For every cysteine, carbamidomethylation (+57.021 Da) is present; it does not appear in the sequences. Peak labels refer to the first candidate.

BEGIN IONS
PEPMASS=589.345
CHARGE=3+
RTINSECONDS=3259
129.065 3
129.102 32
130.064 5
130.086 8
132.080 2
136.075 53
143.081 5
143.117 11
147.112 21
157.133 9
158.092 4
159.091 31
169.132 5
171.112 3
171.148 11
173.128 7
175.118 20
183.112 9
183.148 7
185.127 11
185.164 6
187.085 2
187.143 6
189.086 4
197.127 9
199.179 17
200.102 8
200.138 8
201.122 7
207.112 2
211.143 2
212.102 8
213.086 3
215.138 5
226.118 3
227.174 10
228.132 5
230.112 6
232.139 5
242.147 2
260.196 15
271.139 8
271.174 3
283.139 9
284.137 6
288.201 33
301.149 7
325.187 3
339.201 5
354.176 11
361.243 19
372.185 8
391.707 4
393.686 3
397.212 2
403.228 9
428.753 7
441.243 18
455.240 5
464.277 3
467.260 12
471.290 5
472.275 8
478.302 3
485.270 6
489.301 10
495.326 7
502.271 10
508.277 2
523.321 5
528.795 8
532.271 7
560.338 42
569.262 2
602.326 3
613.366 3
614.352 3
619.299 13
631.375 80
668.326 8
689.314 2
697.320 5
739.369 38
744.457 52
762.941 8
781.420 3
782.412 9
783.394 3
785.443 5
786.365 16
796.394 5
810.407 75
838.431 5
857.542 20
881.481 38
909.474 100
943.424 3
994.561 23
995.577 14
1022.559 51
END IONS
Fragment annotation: 909.474 (b9), 631.375 (y6), 810.407 (b8), 744.457 (y7), 1022.559 (b10), 560.338 (y5), 739.369 (b7), 881.481 (a9), 129.102 (y1-H2O), 994.561 (a10), 147.112 (y1), 857.542 (y8), 361.243 (y3), 199.179 (LL-CO internal), 260.196 (y2), 185.127 (LA internal), 143.117 (GL-CO internal), 489.301 (y4), 227.174 (LL internal), 782.412 (a8), 197.127 (TL-H2O internal), 283.139 (AQT-H2O internal), 157.133 (LA-CO internal), 212.102 (QT-H2O internal), 130.086 (y1-NH3), 271.139 (AAQ internal), 472.275 (y4-NH3), 762.941 (y14^2), 372.185 (AAQT internal), 200.102 (AQ internal), 183.148 (LP-CO internal), 301.149 (AQT internal), 230.112 (QT internal), 187.143 (TL-CO internal), 471.290 (y4-H2O), 339.201 (b4), 215.138 (TL internal), 455.240 (b9^2), 143.081 (AA internal), 613.366 (y6-H2O), 614.352 (y6-NH3), 171.112 (GL internal), 129.065 (b2), 211.143 (LP internal), 569.262 (PREDA internal), 242.147 (b3)
Rank 1: AGLPREDAVLLAAQTLK (firm)
Molecular formula: C78H136N22O24 | Intensity explained: 65% | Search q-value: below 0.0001 | Source protein: Pyrroline-5-carboxylate reductase (PTTT1_LOCUS27237, A0A8J9X4B5) | Species: Phaeodactylum tricornutum | Residues the ladder does not order: A1-G2, R5-D7

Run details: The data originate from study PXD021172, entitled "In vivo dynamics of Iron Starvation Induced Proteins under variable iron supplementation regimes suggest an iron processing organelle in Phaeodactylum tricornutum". organism=Phaeodactylum tricornutum. Conditions of this sample: material: cells. Protease used: trypsin. Tandem mass spectra were obtained on Q Exactive Plus.